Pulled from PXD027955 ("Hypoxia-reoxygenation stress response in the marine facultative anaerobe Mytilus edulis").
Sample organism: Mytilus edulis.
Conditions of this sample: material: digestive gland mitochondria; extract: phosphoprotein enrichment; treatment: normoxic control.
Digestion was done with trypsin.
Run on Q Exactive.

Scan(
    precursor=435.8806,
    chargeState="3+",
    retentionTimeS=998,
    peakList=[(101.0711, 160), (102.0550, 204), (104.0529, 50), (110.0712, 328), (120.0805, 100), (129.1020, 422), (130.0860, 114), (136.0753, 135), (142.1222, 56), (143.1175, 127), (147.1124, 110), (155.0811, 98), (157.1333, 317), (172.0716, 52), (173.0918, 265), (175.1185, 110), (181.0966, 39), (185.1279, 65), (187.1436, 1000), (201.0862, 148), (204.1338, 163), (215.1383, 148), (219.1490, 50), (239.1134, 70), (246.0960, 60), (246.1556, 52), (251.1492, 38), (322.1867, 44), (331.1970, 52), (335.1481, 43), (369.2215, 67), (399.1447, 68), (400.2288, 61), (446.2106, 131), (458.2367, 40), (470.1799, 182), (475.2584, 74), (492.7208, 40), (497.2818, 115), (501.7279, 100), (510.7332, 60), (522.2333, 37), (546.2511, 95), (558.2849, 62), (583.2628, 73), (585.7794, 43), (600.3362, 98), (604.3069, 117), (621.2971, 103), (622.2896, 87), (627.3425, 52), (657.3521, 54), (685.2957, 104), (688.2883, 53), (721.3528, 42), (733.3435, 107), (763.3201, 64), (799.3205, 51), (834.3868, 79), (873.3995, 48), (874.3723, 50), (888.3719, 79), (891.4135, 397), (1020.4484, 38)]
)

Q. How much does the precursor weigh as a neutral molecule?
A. Using (m/z − 1.00728) × 3, the mass is 1304.620 Da.

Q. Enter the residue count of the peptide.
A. Its length is 12 residues.

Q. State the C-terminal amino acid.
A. K, lysine.

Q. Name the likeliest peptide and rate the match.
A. TLAEGTEERDGK
P(correct): 99%

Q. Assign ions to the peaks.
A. 147.1124: y1 +K, 204.1338: y2 +G, 475.2584: y4 +RD, 604.3069: y5 +E, 733.3435: y6 +E, 834.3868: y7 +T, 891.4135: y8 +G, 446.2106: y8++, 1020.4484: y9 +E, 510.7332: y9++, 546.2511: y10++ +A, 215.1383: b2 +TL, 129.1020: y1-H2O, 130.0860: y1-NH3, 458.2367: y4-NH3, 873.3995: y8-H2O, 501.7279: y9-H2O++, 187.1436: a2, 102.0550: immonium E